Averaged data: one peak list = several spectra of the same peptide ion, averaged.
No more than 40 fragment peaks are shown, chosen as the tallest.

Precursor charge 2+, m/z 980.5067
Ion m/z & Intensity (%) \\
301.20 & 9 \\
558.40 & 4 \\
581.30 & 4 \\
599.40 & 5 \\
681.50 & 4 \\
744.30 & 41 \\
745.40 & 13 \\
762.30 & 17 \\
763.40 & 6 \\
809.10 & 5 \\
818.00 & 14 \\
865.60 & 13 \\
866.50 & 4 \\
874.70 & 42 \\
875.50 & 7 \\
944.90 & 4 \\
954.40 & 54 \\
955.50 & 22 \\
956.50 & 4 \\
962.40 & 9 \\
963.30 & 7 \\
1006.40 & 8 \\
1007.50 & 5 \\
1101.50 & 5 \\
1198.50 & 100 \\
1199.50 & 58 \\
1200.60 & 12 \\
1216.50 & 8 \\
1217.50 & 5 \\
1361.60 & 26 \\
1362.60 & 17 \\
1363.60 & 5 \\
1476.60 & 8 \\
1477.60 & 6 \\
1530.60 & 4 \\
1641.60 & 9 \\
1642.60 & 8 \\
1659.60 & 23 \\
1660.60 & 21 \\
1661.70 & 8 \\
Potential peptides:
1) VILGTDYPFPLGEQEPGK	0.99
Modified residues: none
Chemical formula: C91H138N20O28
Monoisotopic mass: 1958.9989 Da
Share of listed intensity explained: 89%
Backbone bonds with an ion: 10 of 17
Protein match: 2-amino-3-carboxymuconate-6-semialdehyde decarboxylase (Acmsd, Q8R5M5)
Order not shown by the fragments: V1-I2, G4-T5, P10-L11, G12-Q14, P16-K18
Fragment ions: y3 = 301.20, b6-H2O = 581.30, b6 = 599.40, y12++ = 681.50, y7 = 744.30, y7 M+1 = 745.40, b7 = 762.30, b7 M+1 = 763.40, y15++ = 818.00, y16-H2O++ = 865.60, y16++ = 874.70, y9 = 954.40, y9 M+1 = 955.50, b9 = 1006.40, b9 M+1 = 1007.50, y10 = 1101.50, y11 = 1198.50, y11 M+1 = 1199.50, b11 = 1216.50, b11 M+1 = 1217.50, y12 = 1361.60, y12 M+1 = 1362.60, y13 = 1476.60, y13 M+1 = 1477.60, b14 = 1530.60, b15-H2O = 1641.60, b15-H2O M+1 = 1642.60, b15 = 1659.60, b15 M+1 = 1660.60

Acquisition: Origin (species): Rattus norvegicus. The peptide ions were fragmented by CID. The fragment scans are low resolution (about ±0.5 m/z).